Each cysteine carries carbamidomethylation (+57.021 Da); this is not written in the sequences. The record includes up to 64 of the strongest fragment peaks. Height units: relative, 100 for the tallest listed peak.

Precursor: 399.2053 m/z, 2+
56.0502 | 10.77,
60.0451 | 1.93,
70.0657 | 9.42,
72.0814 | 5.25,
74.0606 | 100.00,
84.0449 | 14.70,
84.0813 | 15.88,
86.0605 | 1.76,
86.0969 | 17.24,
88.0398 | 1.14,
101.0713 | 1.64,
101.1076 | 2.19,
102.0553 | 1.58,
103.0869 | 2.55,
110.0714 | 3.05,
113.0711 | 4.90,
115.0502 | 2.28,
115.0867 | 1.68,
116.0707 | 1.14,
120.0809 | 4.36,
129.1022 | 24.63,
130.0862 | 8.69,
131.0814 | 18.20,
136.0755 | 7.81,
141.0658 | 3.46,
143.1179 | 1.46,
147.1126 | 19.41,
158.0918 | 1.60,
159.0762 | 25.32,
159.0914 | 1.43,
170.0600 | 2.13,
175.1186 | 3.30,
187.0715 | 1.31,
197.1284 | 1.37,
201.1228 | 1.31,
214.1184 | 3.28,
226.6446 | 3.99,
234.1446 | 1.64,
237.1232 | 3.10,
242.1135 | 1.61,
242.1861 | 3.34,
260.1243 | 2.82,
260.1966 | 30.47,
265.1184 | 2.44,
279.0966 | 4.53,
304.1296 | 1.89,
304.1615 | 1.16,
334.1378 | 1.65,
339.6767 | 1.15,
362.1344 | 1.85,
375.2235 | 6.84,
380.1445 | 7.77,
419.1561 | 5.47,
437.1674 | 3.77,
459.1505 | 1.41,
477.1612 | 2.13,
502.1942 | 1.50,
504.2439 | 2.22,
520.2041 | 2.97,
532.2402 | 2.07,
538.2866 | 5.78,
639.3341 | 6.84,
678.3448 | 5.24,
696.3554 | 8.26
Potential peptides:
1) TGTYDLK | 0.99
Precursor mass error: -0.8 ppm | Matched intensity: 76% | Backbone bonds with an ion: 6 of 6 | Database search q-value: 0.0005 | From protein: Alpha-1-antitrypsin (SERPINA1, P01009) | Residues: 318-324 | Species: Homo sapiens | Residues whose order the peaks leave open: none
Labelled peaks: a1 = 74.06, immonium K-NH3 = 84.08, immonium L/I = 86.10, immonium D = 88.04, immonium K = 101.11, y1-H2O = 129.10, y1-NH3 = 130.09, a2 = 131.08, immonium Y = 136.08, b2-H2O = 141.07, y1 = 147.11, b2 = 159.08, internal TY-CO = 237.12, b3-H2O = 242.11, y2-H2O = 242.19, b3 = 260.12, y2 = 260.20, internal TY = 265.12, internal YD = 279.10, y6-H2O 2+ = 339.68, internal TYD-H2O = 362.13, y3 = 375.22, internal TYD = 380.14, internal GTYD = 437.17, b5-H2O = 520.20, y4 = 538.29, y5 = 639.33, y6-H2O = 678.34, y6 = 696.36

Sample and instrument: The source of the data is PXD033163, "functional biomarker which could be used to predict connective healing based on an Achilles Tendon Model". The sample derives from Homo sapiens. Sample conditions: material: Achilles tendon biopsy; clinical group: acute Achilles tendon rupture; method: C18 nanoLC, Q Exactive HF, data-dependent HCD. Digestion was done with trypsin. For these spectra the fragmentation method was HCD.